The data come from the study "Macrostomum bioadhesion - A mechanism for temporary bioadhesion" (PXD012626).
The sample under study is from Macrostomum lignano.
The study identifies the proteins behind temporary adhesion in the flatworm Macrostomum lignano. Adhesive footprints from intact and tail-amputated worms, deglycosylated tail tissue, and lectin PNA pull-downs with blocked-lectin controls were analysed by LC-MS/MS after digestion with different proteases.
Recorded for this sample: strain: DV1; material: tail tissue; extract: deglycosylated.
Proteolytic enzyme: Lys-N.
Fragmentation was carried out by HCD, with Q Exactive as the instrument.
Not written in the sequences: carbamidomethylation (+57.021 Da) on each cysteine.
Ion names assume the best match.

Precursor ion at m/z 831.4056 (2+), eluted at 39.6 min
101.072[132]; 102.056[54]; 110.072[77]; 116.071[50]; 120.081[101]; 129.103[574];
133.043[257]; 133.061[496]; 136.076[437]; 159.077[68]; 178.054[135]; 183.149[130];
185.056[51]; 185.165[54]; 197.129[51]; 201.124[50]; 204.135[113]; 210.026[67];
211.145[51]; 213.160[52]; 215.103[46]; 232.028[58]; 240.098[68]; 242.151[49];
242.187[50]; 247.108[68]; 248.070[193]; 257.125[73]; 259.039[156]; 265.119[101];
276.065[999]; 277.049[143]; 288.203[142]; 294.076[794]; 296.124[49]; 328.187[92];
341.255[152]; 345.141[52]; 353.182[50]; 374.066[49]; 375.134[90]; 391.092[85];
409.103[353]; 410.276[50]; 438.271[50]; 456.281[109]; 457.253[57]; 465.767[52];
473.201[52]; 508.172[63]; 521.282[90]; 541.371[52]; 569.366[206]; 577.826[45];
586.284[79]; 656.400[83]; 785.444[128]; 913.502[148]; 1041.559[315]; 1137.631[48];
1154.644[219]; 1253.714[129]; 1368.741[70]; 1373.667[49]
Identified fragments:
y2+	294.08
y3+	409.10
y4+	508.17
b2+	242.19
b3+	341.26
b4+	456.28
b5+	569.37
b6+	656.40
b7+	785.44
b8+	913.50
b8++	457.25
b9+	1041.56
b9++	521.28
b10+	1154.64
b10++	577.83
b11+	1253.71
b12+	1368.74
y2-H2O+	276.07
y3-H2O+	391.09
b4-H2O+	438.27
a5+	541.37
int LV-CO	185.17
int LS	201.12
int LV	213.16
int VD	215.10
int QL	242.15
int QQ	257.13
int LVD	328.19
int SEQ	345.14
int VDC	375.13
int SEQQ	473.20
imm(Q)	101.07
imm(E)	102.06
imm(C(cam))	133.04
Top candidate: KLVDLSEQQLVDCD 99%
Modifications: only the fixed ones
Precursor error: -0.7 ppm
Matched intensity: 58%
Backbone bonds with an ion: 11 of 13
Neutral mass: 1660.797 Da
Residues the ladder does not order: K1-L2, C13-D14